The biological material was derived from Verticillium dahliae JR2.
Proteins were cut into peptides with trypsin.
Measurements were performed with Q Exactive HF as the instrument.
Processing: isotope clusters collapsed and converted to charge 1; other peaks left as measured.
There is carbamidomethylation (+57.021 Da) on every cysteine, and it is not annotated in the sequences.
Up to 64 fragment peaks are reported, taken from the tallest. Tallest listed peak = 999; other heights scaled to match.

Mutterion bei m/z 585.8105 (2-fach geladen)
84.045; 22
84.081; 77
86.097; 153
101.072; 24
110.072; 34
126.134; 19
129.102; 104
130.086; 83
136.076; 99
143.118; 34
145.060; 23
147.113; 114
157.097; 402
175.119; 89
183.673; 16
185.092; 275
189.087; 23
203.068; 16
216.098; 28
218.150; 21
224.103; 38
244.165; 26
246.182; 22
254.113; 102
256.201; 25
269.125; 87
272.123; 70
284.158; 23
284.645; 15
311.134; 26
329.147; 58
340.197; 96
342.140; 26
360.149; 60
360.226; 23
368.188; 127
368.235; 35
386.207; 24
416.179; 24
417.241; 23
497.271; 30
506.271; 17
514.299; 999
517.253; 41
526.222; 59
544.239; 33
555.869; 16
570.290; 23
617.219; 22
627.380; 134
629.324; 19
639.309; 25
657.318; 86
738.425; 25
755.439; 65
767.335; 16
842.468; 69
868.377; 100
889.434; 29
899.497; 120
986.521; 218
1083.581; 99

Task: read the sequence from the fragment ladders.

The precursor ion at m/z 585.8105 carries charge 2+, so its neutral mass is 1169.606 Da.

y series | from C-terminus | start H2O + H+ (19.018):
y1 147.113: +128.095 = K
y2 246.182: +99.069 = V
y3 360.226: +114.044 = N
y4 417.241: +57.015 = G
y5 514.299: +97.058 = P
y6 627.380: +113.081 = L/I
y7 755.439: +128.059 = Q
y8 842.468: +87.029 = S
y9 899.497: +57.029 = G
y10 986.521: +87.024 = S
y11 1083.581: +97.060 = P
Remaining mass between the last y ion and MH+: 87.03 = S

With a proton (1.007) as the starting point, the b ladder from the N-terminus reads:
b2 185.092: +184.085 = a gap that fits P + S (order open)
b3 272.123: +87.031 = S
b4 329.147: +57.024 = G
b5 416.179: +87.032 = S
b6 544.239: +128.060 = Q
b7 657.318: +113.079 = L/I

We match the spectrum to SPSGSQIPGNVK, calculated mass 1169.604 Da. Telling L from I takes more than these masses.

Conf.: almost certain
Matched peaks: 514.299 (y5) | 157.097 (a2) | 185.092 (b2) | 986.521 (y10) | 86.097 (immonium L/I) | 627.380 (y6) | 899.497 (y9) | 147.113 (y1) | 129.102 (y1-H2O) | 254.113 (b3-H2O) | 1083.581 (y11) | 269.125 (int(PGN)) | 657.318 (b7) | 130.086 (y1-NH3) | 84.081 (immonium K-NH3) | 272.123 (b3) | 842.468 (y8) | 755.439 (y7) | 360.149 (int(SGSQ)) | 526.222 (b6-H2O) | 329.147 (b4) | 544.239 (b6) | 497.271 (y5-NH3) | 216.098 (int(SQ)) | 311.134 (b4-H2O) | 639.309 (b7-H2O) | 738.425 (y7-NH3) | 101.072 (immonium Q) | 416.179 (b5) | 360.226 (y3) | 417.241 (y4) | 145.060 (int(SG)) | 570.290 (int(PSGSQI)) | 84.045 (immonium Q-NH3) | 246.182 (y2) | 629.324 (a7)